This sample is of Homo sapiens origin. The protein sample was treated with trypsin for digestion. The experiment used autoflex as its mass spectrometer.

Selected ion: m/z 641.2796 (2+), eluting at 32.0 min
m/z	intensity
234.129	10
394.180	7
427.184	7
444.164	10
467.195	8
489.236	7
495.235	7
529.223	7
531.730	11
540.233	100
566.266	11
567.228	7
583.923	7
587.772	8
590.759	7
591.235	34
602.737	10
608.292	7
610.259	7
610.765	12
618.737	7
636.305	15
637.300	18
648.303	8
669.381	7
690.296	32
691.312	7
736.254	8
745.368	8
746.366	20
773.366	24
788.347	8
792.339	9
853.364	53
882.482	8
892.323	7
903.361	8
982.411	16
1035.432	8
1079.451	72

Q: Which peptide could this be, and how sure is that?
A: TTPEYVFHC(+57.02)Q
P(correct): 0.99
Not ruled out: none

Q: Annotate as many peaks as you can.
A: 427.184 = y6++ | 444.164 = y3+ | 489.236 = int. PEYV | 531.730 = y8-NH3++ | 540.233 = y8++ | 590.759 = y9++ | 591.235 = y4+ | 636.305 = int. PEYVF | 690.296 = y5+ | 853.364 = y6+ | 982.411 = y7+ | 1079.451 = y8+

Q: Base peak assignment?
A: What appears at m/z 540.233 is y8++, namely the last 8 residues (PEYVFHCQ), charge 2+.

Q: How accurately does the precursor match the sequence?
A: m/z calculated: 641.2821. Resulting error: -3.8 ppm.

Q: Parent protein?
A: Cytoplasmic dynein 1 intermediate chain 2 (DYNC1I2, Q13409), residues 323 to 332; number of other genes with the same peptide: 1.